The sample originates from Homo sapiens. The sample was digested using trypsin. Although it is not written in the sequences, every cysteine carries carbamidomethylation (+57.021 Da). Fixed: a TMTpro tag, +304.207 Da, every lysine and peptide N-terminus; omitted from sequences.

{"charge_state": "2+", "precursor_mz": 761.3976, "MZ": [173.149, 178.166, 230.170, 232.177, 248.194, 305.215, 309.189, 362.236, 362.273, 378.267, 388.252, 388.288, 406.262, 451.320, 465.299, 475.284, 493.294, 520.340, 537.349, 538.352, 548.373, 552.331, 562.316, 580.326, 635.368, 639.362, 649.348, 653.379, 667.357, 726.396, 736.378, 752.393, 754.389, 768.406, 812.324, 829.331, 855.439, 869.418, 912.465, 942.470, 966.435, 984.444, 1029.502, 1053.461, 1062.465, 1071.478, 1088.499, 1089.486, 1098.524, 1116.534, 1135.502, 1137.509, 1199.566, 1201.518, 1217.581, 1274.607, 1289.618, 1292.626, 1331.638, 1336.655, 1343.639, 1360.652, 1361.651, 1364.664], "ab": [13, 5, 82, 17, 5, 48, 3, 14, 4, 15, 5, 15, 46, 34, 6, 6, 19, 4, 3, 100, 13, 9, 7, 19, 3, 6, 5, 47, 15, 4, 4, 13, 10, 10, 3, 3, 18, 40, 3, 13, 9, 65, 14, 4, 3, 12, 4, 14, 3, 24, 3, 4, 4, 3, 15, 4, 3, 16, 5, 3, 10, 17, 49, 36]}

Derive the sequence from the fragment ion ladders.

Neutral mass 1520.781 Da (precursor m/z 761.3976, 2+).

With water plus a proton (19.018) as the starting point, the y ladder from the C-terminus reads:
y1 451.320: +432.302 = K(+304.21)
y2 538.352: +87.032 = S
y3 653.379: +115.027 = D
y4 768.406: +115.027 = D
y5 855.439: +87.033 = S
y6 942.470: +87.031 = S
y7 1029.502: +87.032 = S
y8 1116.534: +87.032 = S
From the last y ion up to MH+: 405.25 = T with the terminal +304.21

b ladder, read from the N-terminal end, beginning with a proton (1.007):
b1 406.262: +405.255 = T with the terminal +304.21
b2 493.294: +87.032 = S
b3 580.326: +87.032 = S
b4 667.357: +87.031 = S
b5 754.389: +87.032 = S
b6 869.418: +115.029 = D
b7 984.444: +115.026 = D
b8 1071.478: +87.034 = S
Interval from the last b ion to the full peptide (MH+ less H2O): 432.30 = K(+304.21)

Record: peptide TSSSSDDSK, matched; mass 1520.782 Da, calculated.

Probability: 99%
Assigned peaks:
451.320 → y1
538.352 → y2
653.379 → y3
768.406 → y4
855.439 → y5
942.470 → y6
1029.502 → y7
1116.534 → y8
406.262 → b1
493.294 → b2
580.326 → b3
667.357 → b4
754.389 → b5
869.418 → b6
984.444 → b7
1071.478 → b8
520.340 → y2-H2O
635.368 → y3-H2O
1098.524 → y8-H2O
475.284 → b2-H2O
562.316 → b3-H2O
649.348 → b4-H2O
736.378 → b5-H2O
966.435 → b7-H2O
1053.461 → b8-H2O
378.267 → a1
465.299 → a2
552.331 → a3
639.362 → a4
726.396 → a5
752.393 → parent-H2O++
305.215 → tag ion